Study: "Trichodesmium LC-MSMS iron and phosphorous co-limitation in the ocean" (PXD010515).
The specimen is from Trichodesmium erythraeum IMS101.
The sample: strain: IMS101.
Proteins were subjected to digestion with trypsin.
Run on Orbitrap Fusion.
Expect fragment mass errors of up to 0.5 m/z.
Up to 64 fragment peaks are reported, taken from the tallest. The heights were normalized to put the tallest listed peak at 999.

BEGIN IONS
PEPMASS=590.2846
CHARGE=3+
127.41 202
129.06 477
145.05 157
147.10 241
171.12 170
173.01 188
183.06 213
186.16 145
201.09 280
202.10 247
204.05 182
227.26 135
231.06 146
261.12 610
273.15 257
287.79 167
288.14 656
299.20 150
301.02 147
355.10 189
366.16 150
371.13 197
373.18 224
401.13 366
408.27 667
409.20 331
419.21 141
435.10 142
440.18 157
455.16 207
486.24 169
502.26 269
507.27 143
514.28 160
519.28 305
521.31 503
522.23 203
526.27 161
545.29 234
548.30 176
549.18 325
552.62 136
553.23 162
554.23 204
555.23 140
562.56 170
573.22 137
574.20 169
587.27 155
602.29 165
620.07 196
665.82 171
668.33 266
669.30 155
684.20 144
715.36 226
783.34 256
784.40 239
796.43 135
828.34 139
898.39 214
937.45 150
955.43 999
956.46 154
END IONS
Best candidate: GDDILSGGVGDDFLFGGK [confident]
Share of listed intensity explained: 47%
Matched peaks:
129.06 → y(1)-H2O
145.05 → a(2)
147.10 → y(1)
173.01 → b(2)
204.05 → y(2)
261.12 → y(3)
288.14 → b(3)
373.18 → a(4)
401.13 → b(4)
408.27 → y(4)
486.24 → a(5)
514.28 → b(5)
521.31 → y(5)
522.23 → y(5) 13C
573.22 → a(6)
668.33 → y(6)
715.36 → b(8)
783.34 → y(7)
898.39 → y(8)
955.43 → y(9)
956.46 → y(9) 13C